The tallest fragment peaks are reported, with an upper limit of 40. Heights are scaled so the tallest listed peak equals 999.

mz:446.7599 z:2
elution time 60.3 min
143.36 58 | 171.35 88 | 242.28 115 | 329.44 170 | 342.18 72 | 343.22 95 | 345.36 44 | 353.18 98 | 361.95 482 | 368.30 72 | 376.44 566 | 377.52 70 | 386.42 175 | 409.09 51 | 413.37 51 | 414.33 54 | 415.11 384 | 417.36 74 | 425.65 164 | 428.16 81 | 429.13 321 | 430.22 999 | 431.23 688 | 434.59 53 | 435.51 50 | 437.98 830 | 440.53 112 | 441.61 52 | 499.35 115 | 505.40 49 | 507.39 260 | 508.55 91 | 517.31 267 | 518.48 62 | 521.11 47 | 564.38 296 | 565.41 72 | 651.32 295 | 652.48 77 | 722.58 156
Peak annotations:
a2: 143.36
b2: 171.35
b3: 242.28
b4: 329.44
y5++: 361.95
b5-H2O: 368.30
y1: 376.44
y1 isotope: 377.52
b5: 386.42
p-H2O++: 437.98
b6-H2O: 499.35
y2: 507.39
y2 isotope: 508.55
b6: 517.31
b6 isotope: 518.48
y3: 564.38
y3 isotope: 565.41
y4: 651.32
y4 isotope: 652.48
y5: 722.58
Ranking: {"GIASGMK[TMT6plex]": "confident, 98%"}
Modifications: a TMT 6/10/11-plex tag on K7
Calculated mass: 891.5051 Da
Explained intensity: 55%
Bond coverage: 5 of 6
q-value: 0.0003
Order taken from the database: G1-I2

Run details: The specimen is from Mus musculus. Recorded for this sample: strain: C2C12; material: myoblast cells; treatment: APEX-galectin-1 proximity labeling; extract: streptavidin enrichment of biotinylated proteins. Cleaved with trypsin. Acquisition: CID on Orbitrap Fusion. Low-resolution MS/MS; allow 0.5 m/z on fragment masses.